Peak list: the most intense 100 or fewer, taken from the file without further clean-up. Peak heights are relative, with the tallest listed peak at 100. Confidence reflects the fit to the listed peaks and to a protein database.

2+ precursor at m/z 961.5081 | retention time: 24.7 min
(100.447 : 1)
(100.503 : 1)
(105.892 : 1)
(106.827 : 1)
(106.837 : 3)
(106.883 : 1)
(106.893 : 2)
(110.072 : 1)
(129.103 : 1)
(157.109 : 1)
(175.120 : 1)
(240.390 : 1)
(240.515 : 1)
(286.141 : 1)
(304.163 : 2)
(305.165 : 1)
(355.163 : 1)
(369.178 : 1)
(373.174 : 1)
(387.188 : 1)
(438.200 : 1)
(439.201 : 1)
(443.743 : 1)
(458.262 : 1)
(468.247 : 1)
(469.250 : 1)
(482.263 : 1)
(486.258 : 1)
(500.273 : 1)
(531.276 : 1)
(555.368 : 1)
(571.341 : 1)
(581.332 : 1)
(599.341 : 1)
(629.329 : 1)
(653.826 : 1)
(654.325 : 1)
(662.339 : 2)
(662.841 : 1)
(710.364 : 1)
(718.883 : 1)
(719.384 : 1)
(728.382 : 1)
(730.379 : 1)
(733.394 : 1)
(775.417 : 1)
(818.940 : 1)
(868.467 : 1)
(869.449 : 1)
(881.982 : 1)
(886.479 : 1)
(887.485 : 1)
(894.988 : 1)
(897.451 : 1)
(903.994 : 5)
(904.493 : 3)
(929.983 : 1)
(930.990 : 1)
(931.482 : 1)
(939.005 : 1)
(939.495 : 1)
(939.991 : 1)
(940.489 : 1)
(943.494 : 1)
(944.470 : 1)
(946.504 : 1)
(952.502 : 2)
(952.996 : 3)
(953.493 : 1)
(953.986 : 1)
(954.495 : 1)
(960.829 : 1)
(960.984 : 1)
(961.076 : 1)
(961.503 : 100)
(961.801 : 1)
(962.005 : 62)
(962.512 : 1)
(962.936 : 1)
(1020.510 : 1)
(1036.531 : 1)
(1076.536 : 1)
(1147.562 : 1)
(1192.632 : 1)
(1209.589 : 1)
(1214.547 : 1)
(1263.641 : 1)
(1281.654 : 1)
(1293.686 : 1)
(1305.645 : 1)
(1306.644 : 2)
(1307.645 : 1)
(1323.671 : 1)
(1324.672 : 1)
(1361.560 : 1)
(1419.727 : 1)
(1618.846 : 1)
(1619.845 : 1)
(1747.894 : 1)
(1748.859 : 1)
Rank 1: DAVSLLPPQDRTPVEER
Confidence in the match: 0.99
Runners-up: nothing close
Elemental formula: C82H136N24O29
Bond coverage: 11 of 16
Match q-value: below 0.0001
Protein match: Uncharacterized protein (DVU_1980, Q72AL2)
Protein positions: 66-82
Matched peaks: 175.120 y1, 304.163 y2, 629.329 y5, 730.379 y6, 886.479 y7, 1323.671 y11, 662.339 y11++, 718.883 y12++, 775.417 y13++, 818.940 y14++, 868.467 y15++, 903.994 y16++, 286.141 b3, 373.174 b4, 486.258 b5, 599.341 b6, 1036.531 b10, 1192.632 b11, 1293.686 b12, 1618.846 b15, 1747.894 b16, 157.109 y1-H2O, 869.449 y7-NH3, 1209.589 y10-NH3, 1306.644 y11-NH3, 653.826 y11-NH3++, 1419.727 y12-NH3, 710.364 y12-NH3++, 894.988 y16-H2O++, 355.163 b4-H2O, 468.247 b5-H2O, 581.332 b6-H2O, 458.262 a5, 952.502 prec-H2O++, 952.996 prec-NH3++, 961.503 prec++, 438.200 int(PPQD), 305.165 y2 13C, 439.201 int(PPQD) 13C, 469.250 b5-H2O 13C, 654.325 y11-NH3++ 13C, 662.841 y11++ 13C, 719.384 y12++ 13C, 887.485 y7 13C, 904.493 y16++ 13C, 953.493 prec-NH3++ 13C, 953.986 prec-NH3++ 13C2, 954.495 prec-NH3++ 13C3, 962.005 prec++ 13C, 962.512 prec++ 13C2, 1307.645 y11-NH3 13C, 1324.672 y11 13C, 1619.845 b15 13C

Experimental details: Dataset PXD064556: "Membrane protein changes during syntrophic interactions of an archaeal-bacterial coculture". The study covers Nitratidesulfovibrio vulgaris str. Hildenborough and Methanococcus maripaludis S2. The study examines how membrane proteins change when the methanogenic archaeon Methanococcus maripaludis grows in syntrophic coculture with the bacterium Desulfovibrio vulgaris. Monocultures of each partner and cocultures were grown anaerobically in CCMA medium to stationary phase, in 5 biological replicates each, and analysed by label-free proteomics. Conditions of this sample: material: whole cells; medium: CCMA medium, anaerobic, 37 °C; time: stationary phase. The proteins underwent trypsin digestion. Setup: Orbitrap Exploris 480, HCD.